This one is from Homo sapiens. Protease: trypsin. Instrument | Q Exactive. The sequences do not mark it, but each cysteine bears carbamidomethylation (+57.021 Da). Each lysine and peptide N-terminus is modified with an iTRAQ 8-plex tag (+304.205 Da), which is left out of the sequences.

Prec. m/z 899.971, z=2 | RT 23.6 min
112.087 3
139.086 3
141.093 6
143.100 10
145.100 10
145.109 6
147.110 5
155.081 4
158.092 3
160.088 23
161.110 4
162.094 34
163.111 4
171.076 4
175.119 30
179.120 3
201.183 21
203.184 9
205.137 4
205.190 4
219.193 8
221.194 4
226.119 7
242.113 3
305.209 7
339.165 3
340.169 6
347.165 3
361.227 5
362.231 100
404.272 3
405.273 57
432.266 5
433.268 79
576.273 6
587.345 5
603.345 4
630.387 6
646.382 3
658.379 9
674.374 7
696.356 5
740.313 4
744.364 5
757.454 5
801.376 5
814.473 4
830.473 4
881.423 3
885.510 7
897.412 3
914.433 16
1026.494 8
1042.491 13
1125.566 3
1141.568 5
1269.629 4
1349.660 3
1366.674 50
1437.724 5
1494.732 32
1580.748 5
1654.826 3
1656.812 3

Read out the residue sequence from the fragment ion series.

Taking the precursor at m/z 899.971 with its charge of 2+, we get a neutral mass of 1797.927 Da.

Starting from water plus a proton (19.018), the y series reads from the C-terminus:
y1 175.119: +156.101 = R
y3 347.165: +172.046 = possibly D + G
y 576.273: +229.108 = possibly Q + T
y 744.364: +168.091 = possibly A + P
y 801.376: +57.012 = G
y 914.433: +113.057 = P(+15.99)
y 1042.491: +128.058 = possibly Q, or A + G
y 1141.568: +99.077 = V
y 1269.629: +128.061 = possibly Q, or A + G
y 1366.674: +97.045 = P
y 1437.724: +71.050 = A
Beyond the last y ion, up to the whole peptide (MH+): 361.21 = G with the terminal +304.21

The b ions, taken from the N-terminus, build up from a proton (1.007):
b1 362.231: +361.224 = G with the terminal +304.21
b2 433.268: +71.037 = A
b4 587.345: +154.077 = possibly G + P
b5 658.379: +71.034 = A
b6 757.454: +99.075 = V
b7 814.473: +57.019 = G
b8 885.510: +71.037 = A

Joining the ladders at b 587.345 and y 1269.629: 57.03 = G

So far the sequence reads GAPGAVGAP(ox)G[168.091][229.108][172.046]R, with masses in place of the unread parts.

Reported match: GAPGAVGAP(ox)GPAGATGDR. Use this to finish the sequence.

The gap of 168.091 is PA, calculated 168.090.
The gap of 229.108 is GAT, calculated 229.106.
The gap of 172.046 is GD, calculated 172.048.
Calculated mass 1797.928 Da; observed 1797.927 Da.

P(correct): 90%
Ion assignments: 175.119: y1+, 347.165: y3+, 576.273: y6+, 744.364: y8+, 801.376: y9+, 914.433: y10+, 1042.491: y12+, 1141.568: y13+, 1269.629: y15+, 1366.674: y16+, 1437.724: y17+, 362.231: b1+, 433.268: b2+, 587.345: b4+, 658.379: b5+, 757.454: b6+, 814.473: b7+, 885.510: b8+, 158.092: y1-NH3+, 897.412: y10-NH3+, 1349.660: y16-NH3+, 405.273: a2+, 630.387: a5+, 155.081: internal PG, 171.076: internal P(ox)G, 226.119: internal APG, 242.113: internal GAP(ox), 339.165: internal AP(ox)GP, 112.087: imm R-NH3